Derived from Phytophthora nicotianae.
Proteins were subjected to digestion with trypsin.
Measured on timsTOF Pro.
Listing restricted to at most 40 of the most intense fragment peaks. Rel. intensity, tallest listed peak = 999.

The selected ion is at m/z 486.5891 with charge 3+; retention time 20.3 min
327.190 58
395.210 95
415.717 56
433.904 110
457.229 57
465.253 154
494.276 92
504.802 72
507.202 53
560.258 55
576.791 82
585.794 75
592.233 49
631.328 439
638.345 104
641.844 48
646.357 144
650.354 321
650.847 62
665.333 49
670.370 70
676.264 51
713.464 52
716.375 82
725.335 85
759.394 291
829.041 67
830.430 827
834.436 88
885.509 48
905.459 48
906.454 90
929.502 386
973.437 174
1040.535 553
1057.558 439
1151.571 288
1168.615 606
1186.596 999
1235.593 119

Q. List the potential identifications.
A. SAIEQVAQHVGYR (99%)

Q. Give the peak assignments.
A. y10 at 1186.596, y7 at 830.430, y9-NH3 at 1040.535, y5 at 631.328, y9 at 1057.558, y8 at 929.502, y11 2+ at 650.354, y6 at 759.394, y8 2+ at 465.253, y3 at 395.210, y4 at 494.276, y7 2+ at 415.717

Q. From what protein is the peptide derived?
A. Phospholipid-transporting ATPase (L914_05883, W2NQL7), residues 178 to 190 (other genes whose proteins hold it: 4).

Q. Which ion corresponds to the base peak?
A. The annotation at m/z 1186.596 is y10, which stands for the last 10 residues (EQVAQHVGYR), charge 1+.

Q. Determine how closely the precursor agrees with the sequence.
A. Taking 486.5880 as the calculated m/z, the error equals +2.2 ppm.

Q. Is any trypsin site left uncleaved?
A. Missed cleavages: none.